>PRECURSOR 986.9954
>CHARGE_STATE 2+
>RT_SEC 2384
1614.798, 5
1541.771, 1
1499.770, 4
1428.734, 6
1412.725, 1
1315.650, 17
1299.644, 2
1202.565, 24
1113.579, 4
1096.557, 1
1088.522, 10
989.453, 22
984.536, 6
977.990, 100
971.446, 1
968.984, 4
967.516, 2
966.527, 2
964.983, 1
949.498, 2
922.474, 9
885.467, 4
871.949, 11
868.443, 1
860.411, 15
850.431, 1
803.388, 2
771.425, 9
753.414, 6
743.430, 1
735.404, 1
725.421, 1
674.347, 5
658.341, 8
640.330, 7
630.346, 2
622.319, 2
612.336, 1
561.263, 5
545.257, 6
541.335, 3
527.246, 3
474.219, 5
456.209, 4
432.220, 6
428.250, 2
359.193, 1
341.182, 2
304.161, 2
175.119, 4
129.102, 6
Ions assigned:
ion	m/z
y1	175.119
y2	304.161
b3-H2O	341.182
b3	359.193
internal-KDAL	428.250
y3	432.220
b4-H2O	456.209
b4	474.219
b5-H2O	527.246
b5	545.257
y4	561.263
a6	630.346
b6-H2O	640.330
b6	658.341
y5	674.347
a7	743.430
b7-H2O	753.414
b7	771.425
y6	803.388
y7	860.411
b8-NH3	868.443
y15++	871.949
b8	885.467
y16++	922.474
b9-H2O	966.527
b9-NH3	967.516
y8-H2O	971.446
parent-H2O++	977.990
b9	984.536
y8	989.453
y9	1088.522
b10-NH3	1096.557
b10	1113.579
y10	1202.565
b12	1299.644
y11	1315.650
b13	1412.725
y12	1428.734
y13	1499.770
b14	1541.771
y14	1614.798
Best hit: ETKDALLNVEGELEQER (secure)
Modified residues: none; Molecular formula: C82H137N23O33; Error: +0.7 ppm; Intensity explained: 94%; Backbone bonds with an ion: 16 of 16; Order not shown by the fragments: none

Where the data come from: Conditions of this sample: run type: standard. Ion dissociation was performed by HCD. The sample consists of synthetic peptides.